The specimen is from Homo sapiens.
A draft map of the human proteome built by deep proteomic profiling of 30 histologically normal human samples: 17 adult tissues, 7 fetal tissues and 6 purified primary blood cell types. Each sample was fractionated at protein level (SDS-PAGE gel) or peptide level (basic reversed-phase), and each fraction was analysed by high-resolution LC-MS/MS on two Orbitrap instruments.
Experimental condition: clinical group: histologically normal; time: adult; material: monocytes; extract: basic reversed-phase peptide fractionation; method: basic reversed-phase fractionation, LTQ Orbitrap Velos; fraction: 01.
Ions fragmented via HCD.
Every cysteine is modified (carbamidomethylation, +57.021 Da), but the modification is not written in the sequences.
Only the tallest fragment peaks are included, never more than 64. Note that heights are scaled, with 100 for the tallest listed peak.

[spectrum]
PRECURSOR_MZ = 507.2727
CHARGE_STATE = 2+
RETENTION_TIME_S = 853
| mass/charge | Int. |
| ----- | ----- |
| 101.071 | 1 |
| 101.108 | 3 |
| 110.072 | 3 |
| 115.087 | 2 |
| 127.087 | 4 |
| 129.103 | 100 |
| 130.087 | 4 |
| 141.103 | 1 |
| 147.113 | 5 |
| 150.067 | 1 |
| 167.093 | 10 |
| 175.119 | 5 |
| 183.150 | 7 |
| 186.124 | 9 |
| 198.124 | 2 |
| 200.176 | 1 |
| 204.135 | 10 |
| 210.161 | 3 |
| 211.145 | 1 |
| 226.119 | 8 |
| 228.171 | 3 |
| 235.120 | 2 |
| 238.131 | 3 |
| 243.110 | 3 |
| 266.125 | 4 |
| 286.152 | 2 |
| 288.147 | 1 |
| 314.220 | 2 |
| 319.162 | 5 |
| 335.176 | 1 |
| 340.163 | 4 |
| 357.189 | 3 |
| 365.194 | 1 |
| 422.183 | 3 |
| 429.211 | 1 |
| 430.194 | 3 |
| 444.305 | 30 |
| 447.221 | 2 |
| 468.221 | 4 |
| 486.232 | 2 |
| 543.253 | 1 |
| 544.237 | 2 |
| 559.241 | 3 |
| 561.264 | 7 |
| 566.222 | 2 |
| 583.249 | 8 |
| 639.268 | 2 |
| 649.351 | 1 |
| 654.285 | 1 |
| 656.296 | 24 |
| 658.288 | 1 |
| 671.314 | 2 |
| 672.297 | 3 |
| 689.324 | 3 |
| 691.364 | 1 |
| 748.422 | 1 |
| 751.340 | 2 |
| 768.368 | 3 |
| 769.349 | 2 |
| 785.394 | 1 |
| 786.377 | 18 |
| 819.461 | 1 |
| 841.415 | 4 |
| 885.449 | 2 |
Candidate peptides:
#1 KVPQNQN[Deamidated]GK | high, 99%
Share of listed intensity explained: 58%
Bond coverage: 8 of 8
Precursor neutral mass: 1012.531 Da
Interpreted peaks: [(101.071, "immonium Q"), (101.108, "a(1)"), (129.103, "y(1)-18"), (130.087, "y(1)-17"), (147.113, "y(1)"), (186.124, "y(2)-18"), (200.176, "a(2)"), (204.135, "y(2)"), (210.161, "b(2)-18"), (211.145, "b(2)-17"), (228.171, "b(2)"), (319.162, "y(3)"), (340.163, "internal-PQN"), (429.211, "y(4)-18"), (430.194, "y(4)-17"), (447.221, "y(4)"), (468.221, "internal-PQNQ"), (544.237, "y(5)-17"), (561.264, "y(5)"), (583.249, "internal-PQNQN[Deamidated]"), (672.297, "y(6)-17"), (689.324, "y(6)"), (769.349, "y(7)-17"), (786.377, "y(7)"), (885.449, "y(8)")]